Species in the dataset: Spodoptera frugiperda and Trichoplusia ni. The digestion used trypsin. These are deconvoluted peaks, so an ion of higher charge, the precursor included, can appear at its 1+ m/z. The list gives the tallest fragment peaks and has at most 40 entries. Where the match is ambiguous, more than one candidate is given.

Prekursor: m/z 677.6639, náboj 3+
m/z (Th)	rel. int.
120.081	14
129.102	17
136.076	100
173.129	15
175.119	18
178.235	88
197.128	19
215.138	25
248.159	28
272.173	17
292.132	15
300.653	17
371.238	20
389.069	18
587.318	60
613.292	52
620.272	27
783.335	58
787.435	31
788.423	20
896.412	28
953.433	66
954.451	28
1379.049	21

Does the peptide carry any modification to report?
Yes. Modification entry: cyclisation to pyroglutamate on the N-terminus.

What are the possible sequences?
1. (-17.03)-QLEHEYIGYQSLTDVPR	99%

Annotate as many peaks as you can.
175.119 = y1 | 272.173 = y2 | 371.238 = y3 | 587.318 = y5 | 787.435 = y7 | 620.272 = b5 | 783.335 = b6 | 896.412 = b7 | 953.433 = b8 | 197.128 = a2 | 215.138 = int. LT | 292.132 = int. YQ | 136.076 = Y immonium